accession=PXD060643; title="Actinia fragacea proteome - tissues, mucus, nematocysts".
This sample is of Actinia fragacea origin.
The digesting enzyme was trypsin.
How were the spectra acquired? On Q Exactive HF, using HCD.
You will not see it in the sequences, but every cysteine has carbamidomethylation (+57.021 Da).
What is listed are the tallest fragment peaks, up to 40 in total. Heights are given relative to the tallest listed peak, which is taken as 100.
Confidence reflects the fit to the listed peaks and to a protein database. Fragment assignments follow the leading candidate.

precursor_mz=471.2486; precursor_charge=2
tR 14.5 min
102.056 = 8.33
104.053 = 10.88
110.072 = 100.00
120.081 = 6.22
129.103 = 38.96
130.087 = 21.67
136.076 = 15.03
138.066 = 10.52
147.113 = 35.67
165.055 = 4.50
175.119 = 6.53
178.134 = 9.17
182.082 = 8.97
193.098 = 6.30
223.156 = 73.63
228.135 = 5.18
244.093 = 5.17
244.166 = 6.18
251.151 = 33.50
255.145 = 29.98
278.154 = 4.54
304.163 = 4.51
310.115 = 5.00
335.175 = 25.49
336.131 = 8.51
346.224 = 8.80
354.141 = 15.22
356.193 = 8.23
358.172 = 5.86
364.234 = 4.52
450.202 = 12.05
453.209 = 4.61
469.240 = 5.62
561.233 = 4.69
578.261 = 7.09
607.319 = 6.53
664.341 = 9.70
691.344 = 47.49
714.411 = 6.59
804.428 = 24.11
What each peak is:
104.053: imm M
110.072: imm H
129.103: y1-H2O
130.087: y1-NH3
147.113: y1
223.156: a2
244.093: int. QD
251.151: b2
278.154: y2
304.163: b5^2
335.175: y3
346.224: b3-H2O
364.234: b3
450.202: y4
561.233: y5-NH3
578.261: y5
607.319: b5
664.341: b6
691.344: y6
804.428: y7
Suggested sequence: HILQDGMK (99%)
Modifications: none
Bonds covered: 7 of 7
From protein: Alanine--glyoxylate aminotransferase (LOC116301113, A0A6P8IH56)
Precursor neutral mass: 940.483 Da
Order not fixed by the main ion series: none